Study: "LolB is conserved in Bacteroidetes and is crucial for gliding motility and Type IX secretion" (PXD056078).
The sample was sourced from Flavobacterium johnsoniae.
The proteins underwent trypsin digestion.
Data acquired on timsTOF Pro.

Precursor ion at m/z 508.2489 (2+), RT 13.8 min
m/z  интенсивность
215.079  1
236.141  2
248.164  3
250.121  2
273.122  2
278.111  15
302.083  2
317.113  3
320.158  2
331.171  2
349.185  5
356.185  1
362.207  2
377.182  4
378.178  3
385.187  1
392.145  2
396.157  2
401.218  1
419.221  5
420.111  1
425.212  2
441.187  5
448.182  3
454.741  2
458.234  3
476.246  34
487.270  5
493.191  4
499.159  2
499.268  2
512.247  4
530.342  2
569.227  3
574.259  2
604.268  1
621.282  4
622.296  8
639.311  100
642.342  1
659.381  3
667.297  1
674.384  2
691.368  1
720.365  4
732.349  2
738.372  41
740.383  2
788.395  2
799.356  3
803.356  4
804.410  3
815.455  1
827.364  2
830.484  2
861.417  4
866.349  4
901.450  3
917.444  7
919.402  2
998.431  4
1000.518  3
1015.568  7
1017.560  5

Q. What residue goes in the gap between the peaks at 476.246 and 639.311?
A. The match is tyrosine (Y): gap 163.065, residue mass 163.063.

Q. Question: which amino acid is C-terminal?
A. Lysine, symbol K.

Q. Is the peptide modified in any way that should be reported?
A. No, none.

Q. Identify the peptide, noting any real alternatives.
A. {"GGYVYGGNTK": 0.99}

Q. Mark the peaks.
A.
m/z 248.164: y(2)
m/z 250.121: a(3)
m/z 278.111: b(3)
m/z 320.158: y(6)++
m/z 349.185: a(4)
m/z 362.207: y(3)
m/z 377.182: b(4)
m/z 401.218: y(4)-H2O
m/z 419.221: y(4)
m/z 458.234: y(5)-H2O
m/z 476.246: y(5)
m/z 639.311: y(6)
m/z 720.365: y(7)-H2O
m/z 738.372: y(7)
m/z 901.450: y(8)

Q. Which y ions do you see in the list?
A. y2, y3, y4, y5, y6, y7 and y8.

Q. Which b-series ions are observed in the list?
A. b3 and b4.